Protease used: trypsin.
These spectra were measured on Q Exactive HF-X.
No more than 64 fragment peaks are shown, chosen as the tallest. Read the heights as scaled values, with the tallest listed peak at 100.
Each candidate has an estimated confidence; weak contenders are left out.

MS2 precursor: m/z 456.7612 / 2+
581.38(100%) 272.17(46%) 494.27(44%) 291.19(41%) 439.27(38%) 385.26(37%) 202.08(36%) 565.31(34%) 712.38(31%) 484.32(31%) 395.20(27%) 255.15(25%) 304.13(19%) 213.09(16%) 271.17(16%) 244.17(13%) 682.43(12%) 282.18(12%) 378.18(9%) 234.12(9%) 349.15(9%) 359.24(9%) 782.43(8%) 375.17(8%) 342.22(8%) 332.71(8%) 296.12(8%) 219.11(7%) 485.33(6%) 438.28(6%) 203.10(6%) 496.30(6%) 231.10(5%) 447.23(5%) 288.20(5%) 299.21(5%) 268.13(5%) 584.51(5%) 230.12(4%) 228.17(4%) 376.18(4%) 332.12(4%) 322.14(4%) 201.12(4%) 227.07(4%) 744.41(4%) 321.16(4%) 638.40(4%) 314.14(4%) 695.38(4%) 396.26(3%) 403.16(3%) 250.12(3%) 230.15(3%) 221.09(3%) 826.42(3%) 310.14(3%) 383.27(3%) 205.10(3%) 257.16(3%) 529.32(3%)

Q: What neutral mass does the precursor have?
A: Using (m/z − 1.00728) × 2, the mass is 911.508 Da.

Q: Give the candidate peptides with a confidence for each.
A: ETTPVIPR, probability 0.99

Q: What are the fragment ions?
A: {"a(2)": 203.10, "b(2)-H2O": 213.09, "b(2)": 231.10, "y(2)-NH3": 255.15, "y(2)": 272.17, "y(5)²⁺": 291.19, "b(3)-H2O": 314.14, "y(6)-H2O²⁺": 332.71, "y(3)": 385.26, "y(4)": 484.32, "y(5)": 581.38, "y(6)": 682.43}

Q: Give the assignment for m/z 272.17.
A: mz=272.17; ion=y(2); description=the last 2 residues (PR), charge 1+

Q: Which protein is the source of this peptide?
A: Peroxisomal ATPase PEX1 (Pex1, D3ZZB2), residues 435 to 442.

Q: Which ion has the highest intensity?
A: Identity of m/z 581.38: y(5) - the last 5 residues (PVIPR), charge 1+.

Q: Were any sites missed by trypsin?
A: No missed cleavages.